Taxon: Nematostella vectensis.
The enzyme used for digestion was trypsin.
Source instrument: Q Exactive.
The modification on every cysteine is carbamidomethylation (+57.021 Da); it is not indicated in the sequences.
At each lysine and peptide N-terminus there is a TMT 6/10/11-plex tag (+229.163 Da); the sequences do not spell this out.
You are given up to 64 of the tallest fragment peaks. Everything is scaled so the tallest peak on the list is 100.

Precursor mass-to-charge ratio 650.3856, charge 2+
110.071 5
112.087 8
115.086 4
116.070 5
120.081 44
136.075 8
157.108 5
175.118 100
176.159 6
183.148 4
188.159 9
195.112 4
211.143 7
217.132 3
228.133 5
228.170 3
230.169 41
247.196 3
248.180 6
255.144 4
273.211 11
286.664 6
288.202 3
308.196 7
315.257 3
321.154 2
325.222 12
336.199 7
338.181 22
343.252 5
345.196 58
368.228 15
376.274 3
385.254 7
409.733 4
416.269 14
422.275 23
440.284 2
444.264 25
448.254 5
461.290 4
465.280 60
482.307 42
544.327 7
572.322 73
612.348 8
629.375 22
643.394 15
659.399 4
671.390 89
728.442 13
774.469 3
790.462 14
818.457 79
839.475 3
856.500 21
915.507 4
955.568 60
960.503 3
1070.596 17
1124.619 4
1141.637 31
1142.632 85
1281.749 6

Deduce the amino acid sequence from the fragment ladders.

Charge 2+ and m/z 650.3856 put the neutral mass of the precursor at 1298.757 Da.

y ladder as read from the C-terminus, with water plus a proton (19.018) as the base:
y1 175.118: +156.100 = R
y2 288.202: +113.084 = L/I
y3 385.254: +97.052 = P
y4 482.307: +97.053 = P
y5 629.375: +147.068 = F
y6 728.442: +99.067 = V
y7 856.500: +128.058 = Q
y8 955.568: +99.068 = V
Step from the final y ion to the whole peptide (MH+): 344.20 = D with the terminal +229.16

The b ladder begins at 1.007 (a proton) and is read from the N-terminus:
b1 345.196: +344.189 = D with the terminal +229.16
b2 444.264: +99.068 = V
b3 572.322: +128.058 = Q
b4 671.390: +99.068 = V
b5 818.457: +147.067 = F
b6 915.507: +97.050 = P
Mass difference, last b ion to MH+ minus H2O: 366.25 = a stretch of undetermined residues

DVQVFPPLR, calculated mass 1298.755 Da, is the peptide that was matched. The steps do not tell L from I, so the letters chosen there are not shown by the ladders.

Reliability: confident
Interpreted peaks:
y1: 175.12
b4: 671.39
b5: 818.46
b3: 572.32
y8: 955.57
y4-NH3: 465.28
b1: 345.20
Imm-F: 120.08
y4: 482.31
tag ion: 230.17
b2: 444.26
y5: 629.38
y7: 856.50
y3-NH3: 368.23
a4: 643.39
a2: 416.27
a5: 790.46
y6: 728.44
Imm-R-NH3: 112.09
y5-NH3: 612.35
a3: 544.33
PPL internal: 308.20
PL internal: 211.14
y3: 385.25
VQ internal: 228.13
y1-H2O: 157.11
PL-CO internal: 183.15
PP internal: 195.11
b6: 915.51
y7-NH3: 839.48
y2: 288.20